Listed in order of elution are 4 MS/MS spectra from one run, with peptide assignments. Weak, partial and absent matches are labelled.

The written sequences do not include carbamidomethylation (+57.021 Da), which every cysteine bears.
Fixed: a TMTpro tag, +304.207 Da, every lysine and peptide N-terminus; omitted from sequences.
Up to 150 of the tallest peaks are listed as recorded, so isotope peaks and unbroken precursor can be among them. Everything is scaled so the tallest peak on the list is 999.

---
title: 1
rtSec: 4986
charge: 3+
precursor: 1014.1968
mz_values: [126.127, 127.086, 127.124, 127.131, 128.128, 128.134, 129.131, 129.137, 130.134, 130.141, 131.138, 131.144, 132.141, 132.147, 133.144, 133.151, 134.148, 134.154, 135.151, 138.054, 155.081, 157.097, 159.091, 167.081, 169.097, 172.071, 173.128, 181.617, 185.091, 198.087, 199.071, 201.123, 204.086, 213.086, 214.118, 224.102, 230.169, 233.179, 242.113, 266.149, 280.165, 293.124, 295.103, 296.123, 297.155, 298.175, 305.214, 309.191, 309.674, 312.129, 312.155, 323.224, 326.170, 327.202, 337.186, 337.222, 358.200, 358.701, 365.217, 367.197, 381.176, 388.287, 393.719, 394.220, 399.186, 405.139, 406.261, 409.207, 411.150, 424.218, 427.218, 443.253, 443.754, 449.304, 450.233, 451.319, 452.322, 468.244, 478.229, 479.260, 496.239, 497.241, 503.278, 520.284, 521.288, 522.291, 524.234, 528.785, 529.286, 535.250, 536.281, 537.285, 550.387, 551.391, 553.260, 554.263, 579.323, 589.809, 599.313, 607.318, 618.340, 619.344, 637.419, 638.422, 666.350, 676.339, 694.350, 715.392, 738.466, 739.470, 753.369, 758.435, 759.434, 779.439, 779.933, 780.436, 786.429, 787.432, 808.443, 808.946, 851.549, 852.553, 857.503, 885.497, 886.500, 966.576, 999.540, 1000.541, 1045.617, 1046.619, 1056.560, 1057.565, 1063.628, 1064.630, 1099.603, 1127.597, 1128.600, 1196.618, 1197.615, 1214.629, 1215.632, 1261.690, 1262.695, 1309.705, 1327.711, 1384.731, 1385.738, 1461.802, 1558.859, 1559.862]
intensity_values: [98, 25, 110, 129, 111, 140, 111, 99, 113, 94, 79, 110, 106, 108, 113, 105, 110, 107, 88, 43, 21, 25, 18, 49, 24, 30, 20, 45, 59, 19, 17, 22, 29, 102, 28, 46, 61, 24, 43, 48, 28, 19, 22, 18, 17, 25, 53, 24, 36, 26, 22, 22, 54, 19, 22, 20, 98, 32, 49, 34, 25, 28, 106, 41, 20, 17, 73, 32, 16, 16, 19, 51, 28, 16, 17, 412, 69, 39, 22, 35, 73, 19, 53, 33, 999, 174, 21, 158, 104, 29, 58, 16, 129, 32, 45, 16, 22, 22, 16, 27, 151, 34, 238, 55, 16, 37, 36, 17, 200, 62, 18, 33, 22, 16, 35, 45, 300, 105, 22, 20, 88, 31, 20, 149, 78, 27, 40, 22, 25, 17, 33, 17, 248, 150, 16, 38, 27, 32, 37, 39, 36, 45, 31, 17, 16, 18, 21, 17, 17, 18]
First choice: TDPPAVNGASLGPSIS(ph)EPDLTSVK (strong); TDPPAVNGASLGPS(ph)ISEPDLTSVK (very weak)
Assignments for the first candidate: 126.127: reporter | 127.086: internal GP-CO | 127.124: reporter | 127.131: reporter | 128.128: reporter | 128.134: reporter | 129.131: reporter | 129.137: reporter | 130.134: reporter | 130.141: reporter | 131.138: reporter | 131.144: reporter | 132.141: reporter | 132.147: reporter | 133.144: reporter | 133.151: reporter | 134.148: reporter | 134.154: reporter | 135.151: reporter | 155.081: internal GP | 157.097: internal PS-CO | 167.081: internal PS-H2O | 169.097: internal PA | 172.071: internal NG | 173.128: internal SL-CO | 185.091: internal PS | 201.123: internal SL | 213.086: internal DP | 214.118: internal VN | 224.102: internal GPS-H2O | 242.113: internal GPS | 266.149: internal PPA | 280.165: internal PSI-H2O | 298.175: internal PSI | 305.214: cleaved tag | 326.170: internal PDL | 365.217: internal PPAV | 381.176: internal DPPA | 406.261: b1 | 427.218: internal PDLT | 451.319: y1 | 452.322: y1 isotope | 479.260: internal PPAVN | 503.278: b2-H2O | 521.288: b2 | 522.291: b2 isotope | 536.281: internal PPAVNG | 537.285: internal PPAVNG isotope | 550.387: y2 | 551.391: y2 isotope | 618.340: b3 | 619.344: b3 isotope | 637.419: y3 | 638.422: y3 isotope | 715.392: b4 | 738.466: y4 | 739.470: y4 isotope | 758.435: a5 | 759.434: a5 isotope | 779.933: y12-H3PO4 2+ | 780.436: y12-H3PO4 2+ isotope | 786.429: b5 | 787.432: b5 isotope | 808.443: y13-H3PO4 2+ | 808.946: y13-H3PO4 2+ isotope | 851.549: y5 | 852.553: y5 isotope | 857.503: a6 | 885.497: b6 | 886.500: b6 isotope | 966.576: y6 | 999.540: b7 | 1000.541: b7 isotope | 1045.617: y7-H2O | 1046.619: y7-H2O isotope | 1056.560: b8 | 1057.565: b8 isotope | 1063.628: y7 | 1064.630: y7 isotope | 1099.603: a9 | 1127.597: b9 | 1128.600: b9 isotope | 1196.618: b10-H2O | 1197.615: b10-H2O isotope | 1214.629: b10 | 1215.632: b10 isotope | 1261.690: y9-H3PO4 | 1262.695: y9-H3PO4 isotope | 1309.705: b11-H2O | 1327.711: b11 | 1384.731: b12 | 1385.738: b12 isotope | 1461.802: y11-H3PO4 | 1558.859: y12-H3PO4 | 1559.862: y12-H3PO4 isotope

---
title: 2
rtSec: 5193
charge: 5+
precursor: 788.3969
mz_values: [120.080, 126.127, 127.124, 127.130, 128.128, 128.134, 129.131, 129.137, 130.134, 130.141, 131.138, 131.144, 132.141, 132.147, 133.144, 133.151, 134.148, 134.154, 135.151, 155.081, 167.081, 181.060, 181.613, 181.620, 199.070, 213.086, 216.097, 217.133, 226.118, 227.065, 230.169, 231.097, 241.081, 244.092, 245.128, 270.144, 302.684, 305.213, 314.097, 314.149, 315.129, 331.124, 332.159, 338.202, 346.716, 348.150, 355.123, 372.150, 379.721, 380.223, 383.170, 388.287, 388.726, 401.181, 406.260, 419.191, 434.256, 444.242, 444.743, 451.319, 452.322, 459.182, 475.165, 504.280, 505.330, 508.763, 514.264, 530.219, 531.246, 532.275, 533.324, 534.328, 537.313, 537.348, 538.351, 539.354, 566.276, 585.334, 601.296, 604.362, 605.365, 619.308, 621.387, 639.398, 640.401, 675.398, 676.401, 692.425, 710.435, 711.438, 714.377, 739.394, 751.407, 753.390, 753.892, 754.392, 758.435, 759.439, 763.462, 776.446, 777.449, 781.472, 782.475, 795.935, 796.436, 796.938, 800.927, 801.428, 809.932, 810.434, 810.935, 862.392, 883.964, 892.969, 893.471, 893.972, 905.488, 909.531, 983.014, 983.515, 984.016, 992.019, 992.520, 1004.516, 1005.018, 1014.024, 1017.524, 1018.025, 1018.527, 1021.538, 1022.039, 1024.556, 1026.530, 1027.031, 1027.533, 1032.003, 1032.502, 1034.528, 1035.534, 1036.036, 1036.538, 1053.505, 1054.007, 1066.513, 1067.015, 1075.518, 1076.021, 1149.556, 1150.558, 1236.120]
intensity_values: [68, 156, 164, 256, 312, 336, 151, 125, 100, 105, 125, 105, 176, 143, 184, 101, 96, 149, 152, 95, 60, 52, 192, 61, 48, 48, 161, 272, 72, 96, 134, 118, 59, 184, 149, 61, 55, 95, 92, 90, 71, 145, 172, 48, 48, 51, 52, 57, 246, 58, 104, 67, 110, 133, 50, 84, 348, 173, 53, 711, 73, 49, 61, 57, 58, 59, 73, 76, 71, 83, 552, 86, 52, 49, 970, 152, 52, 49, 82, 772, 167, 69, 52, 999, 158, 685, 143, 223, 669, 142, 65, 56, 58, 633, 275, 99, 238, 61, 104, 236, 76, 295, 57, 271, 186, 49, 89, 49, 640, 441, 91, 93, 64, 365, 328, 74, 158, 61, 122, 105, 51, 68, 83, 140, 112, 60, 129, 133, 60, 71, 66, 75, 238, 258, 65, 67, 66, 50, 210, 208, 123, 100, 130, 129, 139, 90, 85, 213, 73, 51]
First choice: EVAATEEDVTRLPS(ph)PTSPFSSLSQDQAATSK (strong)
Assignments: 120.080: immonium F | 126.127: reporter | 127.124: reporter | 127.130: reporter | 128.128: reporter | 128.134: reporter | 129.131: reporter | 129.137: reporter | 130.134: reporter | 130.141: reporter | 131.138: reporter | 131.144: reporter | 132.141: reporter | 132.147: reporter | 133.144: reporter | 133.151: reporter | 134.148: reporter | 134.154: reporter | 135.151: reporter | 213.086: internal TE-H2O | 216.097: internal SQ | 217.133: internal PF-CO | 231.097: internal TE | 244.092: internal QD | 245.128: internal PF | 305.213: cleaved tag | 314.149: internal SPF-H2O | 315.129: internal DQA | 331.124: internal SQD | 332.159: internal SPF | 346.716: y4-H2O 2+ | 372.150: internal QDQ | 406.260: a1 | 419.191: internal SPFS | 434.256: b1 | 451.319: y1 | 452.322: y1 isotope | 459.182: internal SQDQ | 475.165: internal TEED | 505.330: a2 | 532.275: internal PFSSL | 533.324: b2 | 534.328: b2 isotope | 538.351: y2 | 539.354: y2 isotope | 604.362: b3 | 605.365: b3 isotope | 619.308: internal PFSSLS | 621.387: y3-H2O | 639.398: y3 | 640.401: y3 isotope | 675.398: b4 | 676.401: b4 isotope | 692.425: y4-H2O | 710.435: y4 | 711.438: y4 isotope | 753.390: b11 2+ | 753.892: b11 2+ isotope | 754.392: b11 2+ 2nd isotope | 758.435: b5-H2O | 759.439: b5-H2O isotope | 763.462: y5-H2O | 776.446: b5 | 777.449: b5 isotope | 781.472: y5 | 782.475: y5 isotope | 800.927: b12-H2O 2+ | 801.428: b12-H2O 2+ isotope | 809.932: b12 2+ | 810.434: b12 2+ isotope | 810.935: b12 2+ 2nd isotope | 892.969: b14-H3PO4 2+ | 893.471: b14-H3PO4 2+ isotope | 893.972: b14-H3PO4 2+ 2nd isotope | 905.488: b6 | 909.531: y6 | 992.019: b16-H3PO4 2+ | 992.520: b16-H3PO4 2+ isotope | 1024.556: y7 | 1032.003: b16-H2O 2+ | 1032.502: b16-H2O 2+ isotope | 1034.528: b7 | 1035.534: b17-H3PO4 2+ | 1036.036: b17-H3PO4 2+ isotope | 1036.538: b17-H3PO4 2+ 2nd isotope | 1075.518: b17-H2O 2+ | 1076.021: b17-H2O 2+ isotope | 1149.556: b8 | 1150.558: b8 isotope

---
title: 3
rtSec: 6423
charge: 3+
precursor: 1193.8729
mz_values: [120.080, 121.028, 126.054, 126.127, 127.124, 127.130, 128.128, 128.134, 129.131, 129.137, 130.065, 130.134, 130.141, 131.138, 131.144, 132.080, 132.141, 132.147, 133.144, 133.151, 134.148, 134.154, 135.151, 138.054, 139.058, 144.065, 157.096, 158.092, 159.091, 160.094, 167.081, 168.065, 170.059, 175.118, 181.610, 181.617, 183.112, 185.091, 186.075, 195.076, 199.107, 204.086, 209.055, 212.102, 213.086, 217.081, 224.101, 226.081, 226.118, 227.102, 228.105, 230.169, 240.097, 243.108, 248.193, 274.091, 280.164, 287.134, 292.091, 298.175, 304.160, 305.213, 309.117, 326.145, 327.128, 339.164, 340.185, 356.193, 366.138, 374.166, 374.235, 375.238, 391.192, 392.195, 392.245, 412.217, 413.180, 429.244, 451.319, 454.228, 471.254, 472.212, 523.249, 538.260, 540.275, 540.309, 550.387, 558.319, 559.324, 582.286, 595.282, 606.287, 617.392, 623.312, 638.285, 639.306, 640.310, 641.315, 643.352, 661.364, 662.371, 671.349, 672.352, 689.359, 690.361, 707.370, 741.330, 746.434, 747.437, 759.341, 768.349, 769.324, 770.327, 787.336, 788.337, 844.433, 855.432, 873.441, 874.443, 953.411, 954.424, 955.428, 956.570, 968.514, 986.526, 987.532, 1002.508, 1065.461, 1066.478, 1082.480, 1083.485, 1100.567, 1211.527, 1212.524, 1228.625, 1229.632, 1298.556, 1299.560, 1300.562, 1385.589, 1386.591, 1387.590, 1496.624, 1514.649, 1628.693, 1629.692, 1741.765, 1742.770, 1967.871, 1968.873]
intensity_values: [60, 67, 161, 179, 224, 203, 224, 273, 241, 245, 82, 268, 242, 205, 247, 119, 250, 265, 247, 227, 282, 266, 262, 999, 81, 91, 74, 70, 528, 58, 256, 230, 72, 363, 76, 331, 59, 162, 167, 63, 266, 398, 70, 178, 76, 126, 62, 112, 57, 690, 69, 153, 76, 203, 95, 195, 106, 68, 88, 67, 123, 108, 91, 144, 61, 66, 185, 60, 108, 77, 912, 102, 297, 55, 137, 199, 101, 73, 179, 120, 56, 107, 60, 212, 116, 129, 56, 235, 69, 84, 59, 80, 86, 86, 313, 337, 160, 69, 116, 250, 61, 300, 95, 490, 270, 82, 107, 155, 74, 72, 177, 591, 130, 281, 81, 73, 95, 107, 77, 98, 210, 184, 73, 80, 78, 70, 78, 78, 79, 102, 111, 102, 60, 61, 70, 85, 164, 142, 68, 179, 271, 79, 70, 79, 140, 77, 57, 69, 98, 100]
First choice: S(ph)PSMPSLNQTWPELNQSSEQWETFSER (very strong)
Assignments: 120.080: immonium F | 126.127: reporter | 127.124: reporter | 127.130: reporter | 128.128: reporter | 128.134: reporter | 129.131: reporter | 129.137: reporter | 130.134: reporter | 130.141: reporter | 131.138: reporter | 131.144: reporter | 132.141: reporter | 132.147: reporter | 133.144: reporter | 133.151: reporter | 134.148: reporter | 134.154: reporter | 135.151: reporter | 158.092: y1-NH3 | 159.091: immonium W | 160.094: immonium W isotope | 175.118: y1 | 280.164: internal PSL-H2O | 287.134: y2-NH3 | 298.175: internal PSL | 304.160: y2 | 305.213: cleaved tag | 340.185: internal PEL | 356.193: internal LNQ | 374.166: y3-NH3 | 391.192: y3 | 392.195: y3 isotope | 412.217: internal PSLN | 413.180: internal WPE | 454.228: internal PELN | 472.212: b1 | 538.260: y4 | 540.275: internal PSLNQ | 558.319: b3-H3PO4 | 559.324: b3-H3PO4 isotope | 582.286: internal PELNQ | 638.285: b3-H2O | 639.306: y5 | 640.310: y5 isotope | 641.315: y5 2nd isotope | 689.359: b4-H3PO4 | 690.361: b4-H3PO4 isotope | 759.341: a4 | 768.349: y6 | 769.324: b4-H2O | 770.327: b4-H2O isotope | 787.336: b4 | 788.337: b4 isotope | 873.441: b6-H3PO4 | 874.443: b6-H3PO4 isotope | 953.411: b6-H2O | 954.424: y7 | 955.428: y7 isotope | 986.526: b7-H3PO4 | 987.532: b7-H3PO4 isotope | 1065.461: y8-NH3 | 1082.480: y8 | 1083.485: y8 isotope | 1100.567: b8-H3PO4 | 1211.527: y9 | 1212.524: y9 isotope | 1228.625: b9-H3PO4 | 1229.632: b9-H3PO4 isotope | 1298.556: y10 | 1299.560: y10 isotope | 1300.562: y10 2nd isotope | 1385.589: y11 | 1386.591: y11 isotope | 1387.590: y11 2nd isotope | 1496.624: y12-NH3

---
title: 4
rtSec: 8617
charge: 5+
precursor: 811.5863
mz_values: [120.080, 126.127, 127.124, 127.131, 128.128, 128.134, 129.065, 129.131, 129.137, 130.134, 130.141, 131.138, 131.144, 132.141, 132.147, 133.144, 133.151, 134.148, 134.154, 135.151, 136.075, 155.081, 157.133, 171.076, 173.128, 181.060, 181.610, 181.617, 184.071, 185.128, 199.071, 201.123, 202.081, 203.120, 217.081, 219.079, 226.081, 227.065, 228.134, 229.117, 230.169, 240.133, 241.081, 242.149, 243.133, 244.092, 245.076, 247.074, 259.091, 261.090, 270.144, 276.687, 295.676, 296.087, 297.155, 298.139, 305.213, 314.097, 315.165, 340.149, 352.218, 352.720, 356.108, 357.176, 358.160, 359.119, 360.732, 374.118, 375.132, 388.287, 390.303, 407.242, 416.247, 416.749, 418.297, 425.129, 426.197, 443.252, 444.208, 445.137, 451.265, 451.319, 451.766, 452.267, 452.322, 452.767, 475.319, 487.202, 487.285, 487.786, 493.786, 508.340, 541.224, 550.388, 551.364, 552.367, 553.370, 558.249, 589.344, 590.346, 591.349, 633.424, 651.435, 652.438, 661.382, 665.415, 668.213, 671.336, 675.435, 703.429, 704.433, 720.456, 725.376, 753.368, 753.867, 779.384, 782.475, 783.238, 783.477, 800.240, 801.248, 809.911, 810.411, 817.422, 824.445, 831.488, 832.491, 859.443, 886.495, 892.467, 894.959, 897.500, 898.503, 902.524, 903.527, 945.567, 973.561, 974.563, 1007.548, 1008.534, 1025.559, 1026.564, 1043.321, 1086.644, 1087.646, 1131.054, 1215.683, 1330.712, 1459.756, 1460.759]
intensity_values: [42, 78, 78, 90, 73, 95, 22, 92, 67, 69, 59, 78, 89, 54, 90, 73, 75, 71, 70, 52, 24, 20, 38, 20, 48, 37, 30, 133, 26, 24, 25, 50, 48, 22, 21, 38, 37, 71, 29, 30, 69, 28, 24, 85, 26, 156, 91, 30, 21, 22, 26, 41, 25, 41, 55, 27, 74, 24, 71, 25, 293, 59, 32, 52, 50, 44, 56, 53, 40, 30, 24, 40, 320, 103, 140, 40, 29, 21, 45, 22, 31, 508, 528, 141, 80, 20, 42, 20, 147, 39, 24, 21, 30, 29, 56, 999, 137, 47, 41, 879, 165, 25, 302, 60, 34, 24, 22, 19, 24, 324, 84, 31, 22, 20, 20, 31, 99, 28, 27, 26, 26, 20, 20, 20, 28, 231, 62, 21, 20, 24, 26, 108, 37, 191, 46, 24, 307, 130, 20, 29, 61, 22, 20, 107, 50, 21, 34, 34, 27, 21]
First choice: IGDLQAAIEDEMESDENEDLINS(ph)LQDMVTK (weak); IGDLQAAIEDEMES(ph)DENEDLINSLQDMVTK (very weak)
Assignments for the first candidate: 126.127: reporter | 127.124: reporter | 127.131: reporter | 128.128: reporter | 128.134: reporter | 129.131: reporter | 129.137: reporter | 130.134: reporter | 130.141: reporter | 131.138: reporter | 131.144: reporter | 132.141: reporter | 132.147: reporter | 133.144: reporter | 133.151: reporter | 134.148: reporter | 134.154: reporter | 135.151: reporter | 157.133: internal AI-CO | 173.128: internal VT-CO | 185.128: internal AI | 199.071: internal ES-H2O | 201.123: internal VT | 217.081: internal ES | 219.079: internal DM-CO | 226.081: internal EN-H2O | 227.065: internal ED-H2O | 228.134: internal IN | 229.117: internal DL | 242.149: internal LQ | 243.133: internal IE | 244.092: internal EN | 245.076: internal ED | 247.074: internal DM | 261.090: internal EM | 276.687: y2 2+ | 305.213: cleaved tag | 340.149: internal IED-H2O | 356.108: internal EDE-H2O | 357.176: internal DLQ | 358.160: internal IED | 359.119: internal DEN | 374.118: internal EDE | 375.132: internal QDM | 390.303: a1 | 418.297: b1 | 451.319: y1 | 452.322: y1 isotope | 475.319: b2 | 487.202: internal IEDE | 552.367: y2 | 553.370: y2 isotope | 590.346: b3 | 591.349: b3 isotope | 633.424: y3-H2O | 651.435: y3 | 652.438: y3 isotope | 675.435: a4 | 703.429: b4 | 704.433: b4 isotope | 782.475: y4 | 783.477: y4 isotope | 831.488: b5 | 832.491: b5 isotope | 897.500: y5 | 898.503: y5 isotope | 902.524: b6 | 903.527: b6 isotope | 945.567: a7 | 973.561: b7 | 974.563: b7 isotope | 1007.548: y6-H2O | 1008.534: y6-NH3 | 1025.559: y6 | 1026.564: y6 isotope | 1086.644: b8 | 1087.646: b8 isotope | 1215.683: b9 | 1330.712: b10 | 1459.756: b11 | 1460.759: b11 isotope

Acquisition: Organism of origin: Homo sapiens. Digested with trypsin. Mass spectrometer Orbitrap Eclipse, fragmentation HCD.